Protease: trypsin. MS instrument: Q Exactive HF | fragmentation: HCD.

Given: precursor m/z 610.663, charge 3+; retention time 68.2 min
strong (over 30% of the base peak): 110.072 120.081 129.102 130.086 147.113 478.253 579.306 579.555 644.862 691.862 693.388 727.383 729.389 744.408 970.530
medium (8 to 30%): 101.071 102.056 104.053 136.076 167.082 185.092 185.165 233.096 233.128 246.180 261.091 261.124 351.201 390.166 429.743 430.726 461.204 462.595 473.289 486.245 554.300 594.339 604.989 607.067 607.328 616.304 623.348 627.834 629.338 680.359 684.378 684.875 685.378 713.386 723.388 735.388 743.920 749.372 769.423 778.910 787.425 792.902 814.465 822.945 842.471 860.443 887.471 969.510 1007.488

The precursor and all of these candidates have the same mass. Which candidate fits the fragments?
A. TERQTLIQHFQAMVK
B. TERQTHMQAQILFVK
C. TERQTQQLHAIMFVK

TERQTLIQHFQAMVK, choice A.

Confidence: high, 99%
Ions assigned: 101.071: Q immonium, 102.056: E immonium, 104.053: M immonium, 110.072: H immonium, 120.081: F immonium, 129.102: y1-H2O, 130.086: y1-NH3, 147.113: y1, 246.180: y2, 430.726: y7++, 486.245: y8-NH3++, 554.300: b9++, 604.989: precursor-NH3+++, 616.304: b5, 627.834: b10++, 691.862: b11++, 713.386: y12-H2O++, 723.388: y6, 727.383: b12++, 729.389: b6, 792.902: b13++, 842.471: b7, 860.443: y7, 970.530: b8